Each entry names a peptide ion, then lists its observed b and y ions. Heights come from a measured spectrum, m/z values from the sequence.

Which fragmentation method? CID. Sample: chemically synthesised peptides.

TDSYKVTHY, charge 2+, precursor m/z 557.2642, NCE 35
x 182.081; rel 6; label y_1
x 217.082; rel 15; label b_2
x 298.140; rel 1; label b_5^2
x 304.114; rel 6; label b_3
x 319.140; rel 11; label y_2
x 324.179; rel 3; label y_5^2
x 398.198; rel 1; label b_7^2
x 405.711; rel 2; label y_6^2
x 420.188; rel 8; label y_3
x 449.227; rel 100; label y_7^2
x 466.727; rel 71; label b_8^2
x 467.177; rel 71; label b_4
x 506.740; rel 9; label y_8^2
x 519.256; rel 18; label y_4
x 595.272; rel 2; label b_5
x 647.351; rel 18; label y_5
x 694.341; rel 6; label b_6
x 795.388; rel 13; label b_7
x 810.414; rel 10; label y_6
x 897.446; rel 21; label y_7
x 932.447; rel 10; label b_8
x 1012.473; rel 1; label y_8

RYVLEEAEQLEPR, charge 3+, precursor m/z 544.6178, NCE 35
x 175.119; rel 4; label y_1
x 201.111; rel 3; label y_3^2
x 210.124; rel 1; label b_3^2
x 257.653; rel 4; label y_4^2
x 266.666; rel 1; label b_4^2
x 272.172; rel 70; label y_2
x 320.172; rel 1; label b_2
x 321.682; rel 5; label y_5^2
x 331.187; rel 2; label b_5^2
x 386.203; rel 6; label y_6^2
x 395.708; rel 7; label b_6^2
x 401.214; rel 84; label y_3
x 419.240; rel 5; label b_3
x 421.722; rel 9; label y_7^2
x 431.227; rel 26; label b_7^2
x 486.243; rel 5; label y_8^2
x 495.748; rel 44; label b_8^2
x 514.298; rel 42; label y_4
x 532.324; rel 9; label b_4
x 550.765; rel 2; label y_9^2
x 559.777; rel 41; label b_9^2
x 607.307; rel 9; label y_10^2
x 616.320; rel 100; label b_10^2
x 642.357; rel 29; label y_5
x 656.841; rel 1; label y_11^2
x 661.367; rel 14; label b_5
x 680.841; rel 84; label b_11^2
x 729.367; rel 5; label b_12^2
x 738.372; rel 1; label y_12^2
x 771.400; rel 11; label y_6
x 790.409; rel 20; label b_6
x 842.437; rel 2; label y_7
x 861.446; rel 18; label b_7
x 971.479; rel 2; label y_8
x 990.489; rel 9; label b_8
x 1100.522; rel 1; label y_9
x 1118.548; rel 6; label b_9
x 1231.632; rel 1; label b_10

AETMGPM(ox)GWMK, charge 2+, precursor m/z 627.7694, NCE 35
x 201.087; rel 9; label b_2
x 278.153; rel 11; label y_2
x 302.135; rel 21; label b_3
x 334.648; rel 1; label y_5^2
x 383.175; rel 2; label y_6^2
x 411.685; rel 4; label y_7^2
x 433.175; rel 8; label b_4
x 464.233; rel 4; label y_3
x 477.206; rel 9; label y_8^2
x 490.197; rel 10; label b_5
x 521.254; rel 11; label y_4
x 527.730; rel 100; label y_9^2
x 587.249; rel 3; label b_6
x 592.251; rel 6; label y_10^2
x 668.289; rel 1; label y_5
x 734.285; rel 6; label b_7
x 765.342; rel 38; label y_6
x 791.306; rel 2; label b_8
x 822.364; rel 88; label y_7
x 953.404; rel 24; label y_8
x 977.386; rel 12; label b_9
x 1054.452; rel 23; label y_9
x 1108.426; rel 14; label b_10
x 1183.495; rel 1; label y_10

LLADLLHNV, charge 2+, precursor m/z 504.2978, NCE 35
x 227.175; rel 33; label b_2
x 232.129; rel 2; label y_2
x 241.640; rel 1; label y_4^2
x 298.182; rel 6; label y_5^2
x 298.213; rel 6; label b_3
x 355.695; rel 1; label y_6^2
x 369.188; rel 14; label y_3
x 388.737; rel 1; label b_7^2
x 391.214; rel 2; label y_7^2
x 413.239; rel 8; label b_4
x 445.758; rel 6; label b_8^2
x 447.756; rel 4; label y_8^2
x 482.272; rel 27; label y_4
x 526.324; rel 11; label b_5
x 595.356; rel 9; label y_5
x 639.408; rel 8; label b_6
x 710.383; rel 18; label y_6
x 776.466; rel 5; label b_7
x 781.420; rel 100; label y_7
x 890.509; rel 3; label b_8
x 894.504; rel 4; label y_8

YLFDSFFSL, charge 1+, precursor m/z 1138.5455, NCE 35
x 366.202; rel 1; label y_3
x 424.223; rel 4; label b_3
x 513.271; rel 2; label y_4
x 539.250; rel 15; label b_4
x 600.303; rel 3; label y_5
x 626.282; rel 8; label b_5
x 715.330; rel 4; label y_6
x 773.350; rel 24; label b_6
x 862.398; rel 15; label y_7
x 920.419; rel 32; label b_7
x 1007.451; rel 100; label b_8

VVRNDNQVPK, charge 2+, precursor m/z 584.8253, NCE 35
x 199.144; rel 1; label b_2
x 244.166; rel 43; label y_2
x 343.234; rel 3; label y_3
x 349.683; rel 1; label b_6^2
x 350.685; rel 1; label y_6^2
x 355.245; rel 3; label b_3
x 407.706; rel 1; label y_7^2
x 413.712; rel 7; label b_7^2
x 463.246; rel 2; label b_8^2
x 469.288; rel 2; label b_4
x 471.293; rel 1; label y_4
x 535.291; rel 1; label y_9^2
x 585.336; rel 1; label y_5
x 698.358; rel 3; label b_6
x 700.362; rel 1; label y_6
x 814.405; rel 1; label y_7
x 826.417; rel 14; label b_7
x 925.485; rel 100; label b_8
x 970.506; rel 1; label y_8
x 1022.538; rel 1; label b_9

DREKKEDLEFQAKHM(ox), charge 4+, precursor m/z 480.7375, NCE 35
x 152.060; rel 1; label y_2^2
x 166.053; rel 16; label y_1
x 168.086; rel 1; label y_4^3
x 177.096; rel 1; label b_4^3
x 201.093; rel 8; label b_3^2
x 216.107; rel 2; label y_3^2
x 219.794; rel 1; label b_5^3
x 251.626; rel 4; label y_4^2
x 265.140; rel 2; label b_4^2
x 272.135; rel 9; label b_2
x 301.151; rel 1; label b_7^3
x 302.809; rel 2; label y_7^3
x 303.112; rel 20; label y_2
x 315.655; rel 5; label y_5^2
x 329.188; rel 34; label b_5^2
x 340.504; rel 2; label y_8^3
x 378.846; rel 2; label y_9^3
x 381.860; rel 6; label b_9^3
x 389.189; rel 48; label y_6^2
x 393.709; rel 18; label b_6^2
x 401.178; rel 27; label b_3
x 421.861; rel 29; label y_10^3
x 431.207; rel 53; label y_3
x 451.222; rel 19; label b_7^2
x 453.711; rel 18; label y_7^2
x 473.569; rel 6; label b_11^3
x 497.248; rel 9; label b_12^3
x 502.244; rel 73; label y_4
x 507.257; rel 22; label y_12^3
x 507.764; rel 59; label b_8^2
x 510.253; rel 15; label y_8^2
x 529.273; rel 35; label b_4
x 539.946; rel 11; label b_13^3
x 550.271; rel 33; label y_13^3
x 567.766; rel 29; label y_9^2
x 572.286; rel 100; label b_9^2
x 585.632; rel 93; label b_14^3
x 630.303; rel 16; label y_5
x 632.287; rel 38; label y_10^2
x 645.820; rel 79; label b_10^2
x 657.368; rel 7; label b_5
x 696.335; rel 7; label y_11^2
x 709.849; rel 20; label b_11^2
x 745.368; rel 14; label b_12^2
x 760.382; rel 2; label y_12^2
x 777.371; rel 7; label y_6
x 786.410; rel 2; label b_6
x 809.415; rel 23; label b_13^2
x 877.945; rel 1; label b_14^2
x 901.437; rel 2; label b_7
x 906.414; rel 1; label y_7
x 1014.521; rel 1; label b_8
x 1019.498; rel 1; label y_8
x 1134.525; rel 1; label y_9
x 1143.564; rel 1; label b_9
x 1263.567; rel 1; label y_10
x 1290.632; rel 1; label b_10

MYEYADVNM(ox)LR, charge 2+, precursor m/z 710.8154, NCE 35
x 288.203; rel 11; label y_2
x 295.111; rel 27; label b_2
x 382.192; rel 1; label y_6^2
x 424.154; rel 41; label b_3
x 435.238; rel 10; label y_3
x 499.242; rel 1; label y_8^2
x 549.281; rel 80; label y_4
x 563.763; rel 10; label y_9^2
x 587.217; rel 29; label b_4
x 645.295; rel 6; label y_10^2
x 648.350; rel 33; label y_5
x 658.254; rel 33; label b_5
x 763.377; rel 100; label y_6
x 773.281; rel 22; label b_6
x 834.414; rel 84; label y_7
x 872.349; rel 45; label b_7
x 986.392; rel 7; label b_8
x 997.477; rel 92; label y_8
x 1126.520; rel 65; label y_9
x 1133.428; rel 14; label b_9
x 1246.512; rel 14; label b_10
x 1289.583; rel 4; label y_10

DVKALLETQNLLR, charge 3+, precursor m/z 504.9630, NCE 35
x 172.102; rel 1; label b_3^2
x 175.119; rel 17; label y_1
x 201.147; rel 2; label y_3^2
x 207.621; rel 1; label b_4^2
x 215.103; rel 12; label b_2
x 258.169; rel 2; label y_4^2
x 264.163; rel 1; label b_5^2
x 288.203; rel 35; label y_2
x 320.705; rel 8; label b_6^2
x 322.198; rel 9; label y_5^2
x 343.198; rel 4; label b_3
x 372.722; rel 47; label y_6^2
x 385.226; rel 21; label b_7^2
x 401.287; rel 24; label y_3
x 414.235; rel 8; label b_4
x 435.750; rel 29; label b_8^2
x 437.243; rel 16; label y_7^2
x 493.785; rel 100; label y_8^2
x 515.330; rel 64; label y_4
x 527.319; rel 27; label b_5
x 550.327; rel 2; label y_9^2
x 556.801; rel 14; label b_10^2
x 585.846; rel 3; label y_10^2
x 613.343; rel 42; label b_11^2
x 640.403; rel 52; label b_6
x 643.389; rel 26; label y_5
x 649.893; rel 22; label y_11^2
x 669.885; rel 34; label b_12^2
x 699.427; rel 2; label y_12^2
x 744.436; rel 21; label y_6
x 769.445; rel 32; label b_7
x 870.493; rel 5; label b_8
x 873.479; rel 2; label y_7
x 986.563; rel 1; label y_8
x 998.552; rel 1; label b_9
x 1099.647; rel 1; label y_9
x 1112.595; rel 1; label b_10
x 1225.679; rel 1; label b_11